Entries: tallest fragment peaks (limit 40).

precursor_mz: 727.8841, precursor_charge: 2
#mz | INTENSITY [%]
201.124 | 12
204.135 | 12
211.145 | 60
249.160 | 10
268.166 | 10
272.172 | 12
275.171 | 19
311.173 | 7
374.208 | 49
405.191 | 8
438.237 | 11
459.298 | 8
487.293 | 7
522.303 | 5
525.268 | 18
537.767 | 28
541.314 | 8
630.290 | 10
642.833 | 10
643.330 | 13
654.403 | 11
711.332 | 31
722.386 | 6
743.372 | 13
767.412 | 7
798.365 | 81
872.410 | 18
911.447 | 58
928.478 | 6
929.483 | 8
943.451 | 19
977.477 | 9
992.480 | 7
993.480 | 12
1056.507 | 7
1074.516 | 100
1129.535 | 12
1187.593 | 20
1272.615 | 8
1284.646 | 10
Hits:
#1 VAPLYISGESYAGK (secure, 99%)
Modifications: none
Formula: C67H103N15O21
Precursor error: +5.7 ppm
Matched intensity: 73%
Protein's organism: Galleria mellonella
Fragment matches: 201.12 is int(IS), 204.14 is y2, 211.15 is int(PL), 268.17 is b3, 275.17 is y3, 374.21 is int(PLY), 438.24 is y4, 487.29 is int(PLYI), 525.27 is y5, 537.77 is y10^2, 642.83 is y12^2, 643.33 is y12^2+i, 711.33 is y7, 798.37 is y8, 911.45 is y9, 1056.51 is y10-H2O, 1074.52 is y10, 1187.59 is y11, 1284.65 is y12

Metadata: The sample was sourced from Galleria mellonella. The proteins had been digested by trypsin. Spectra from Q Exactive HF.